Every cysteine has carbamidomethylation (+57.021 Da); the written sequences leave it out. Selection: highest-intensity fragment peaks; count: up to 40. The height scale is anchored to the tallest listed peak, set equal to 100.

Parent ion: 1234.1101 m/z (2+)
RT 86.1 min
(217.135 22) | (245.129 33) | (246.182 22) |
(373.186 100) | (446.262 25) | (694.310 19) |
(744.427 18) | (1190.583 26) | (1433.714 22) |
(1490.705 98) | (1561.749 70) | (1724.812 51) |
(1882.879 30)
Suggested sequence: LVPFQSAYAGGWTTDEAQVAEVK - highly likely, 90%
Modified residues: none
Elemental formula: C112H167N27O36
Theoretical neutral mass: 2466.2067 Da
Explained intensity: 97%
Bonds covered: 9 of 22
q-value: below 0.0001
Precursor neutral mass: 2466.206 Da
Order not fixed by the main ion series: L1-Q5, S6-A7, G11-W12, T13-E16, A17-V19, A20-E21, V22-K23
Ion assignments: 217.135: int PF-28, 245.129: int PF, 246.182: y2, 373.186: int PFQ, 446.262: y4, 744.427: y7, 1190.583: y11, 1433.714: y13, 1490.705: y14, 1561.749: y15, 1724.812: y16, 1882.879: y18

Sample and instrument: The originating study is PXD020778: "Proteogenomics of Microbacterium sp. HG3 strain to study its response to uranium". Biological source: Microbacterium sp. Experimental condition: strain: HG3. Cleavage enzyme: trypsin. Run on Q Exactive HF.